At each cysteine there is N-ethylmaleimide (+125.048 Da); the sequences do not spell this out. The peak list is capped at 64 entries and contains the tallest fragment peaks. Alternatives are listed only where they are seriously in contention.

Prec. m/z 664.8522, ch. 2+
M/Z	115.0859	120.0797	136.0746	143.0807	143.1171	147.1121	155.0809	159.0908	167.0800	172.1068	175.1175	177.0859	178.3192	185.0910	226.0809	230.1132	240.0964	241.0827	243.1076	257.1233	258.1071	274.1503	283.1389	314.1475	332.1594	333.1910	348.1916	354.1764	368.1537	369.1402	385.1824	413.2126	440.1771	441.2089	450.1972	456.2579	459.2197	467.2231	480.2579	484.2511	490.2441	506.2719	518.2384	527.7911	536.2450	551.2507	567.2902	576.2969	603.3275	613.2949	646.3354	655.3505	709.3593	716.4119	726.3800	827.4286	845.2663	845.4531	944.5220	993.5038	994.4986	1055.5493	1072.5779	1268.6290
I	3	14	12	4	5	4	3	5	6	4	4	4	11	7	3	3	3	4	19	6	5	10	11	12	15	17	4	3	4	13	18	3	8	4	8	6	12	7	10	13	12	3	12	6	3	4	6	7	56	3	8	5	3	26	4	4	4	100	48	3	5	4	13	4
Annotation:
- 175.1175: y1
- 506.2719: y4
- 603.3275: y5
- 716.4119: y6
- 845.4531: y7
- 944.5220: y8
- 1072.5779: y9
- 143.0807: b2
- 257.1233: b3
- 385.1824: b4
- 484.2511: b5
- 613.2949: b6
- 726.3800: b7
- 1055.5493: y9-NH3
- 527.7911: y9-H2O(2+)
- 240.0964: b3-NH3
- 368.1537: b4-NH3
- 467.2231: b5-NH3
- 709.3593: b7-NH3
- 115.0859: a2
- 456.2579: a5
- 167.0800: PS-H2O internal
- 185.0910: PS internal
- 243.1076: NQ internal
- 314.1475: ANQ internal
- 413.2126: ANQV internal
Best match: AANQVELPSMLR
Probability: 0.99
PTMs: none
Elemental formula: C56H97N17O18S
Calculated monoisotopic mass: 1327.6918 Da
Precursor error: -1.5 ppm
Backbone bonds with an ion: 8 of 11
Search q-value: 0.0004
Neutral mass: 1327.690 Da
Residues the ladder does not order: S9-L11

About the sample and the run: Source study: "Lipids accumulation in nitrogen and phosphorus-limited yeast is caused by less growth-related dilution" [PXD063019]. Organisms in this study: Yarrowia lipolytica and Rhodotorula toruloides. The study tests whether lipid accumulation in nitrogen- or phosphorus-limited oleaginous yeasts comes from higher lipid biosynthetic flux or from less dilution by growth, using 13C-glucose tracing and quantitative proteomics in Rhodotorula toruloides and Yarrowia lipolytica. These runs are label-free, absolute-quantification proteomics of R. toruloides lysate spiked with the UPS2 standard and fractionated by reverse-phase HPLC. Conditions of this sample: strain: IFO0880; material: cells; method: label-free data-dependent acquisition, Orbitrap Fusion Lumos. Protein digestion was performed with trypsin. For these spectra the fragmentation method was HCD.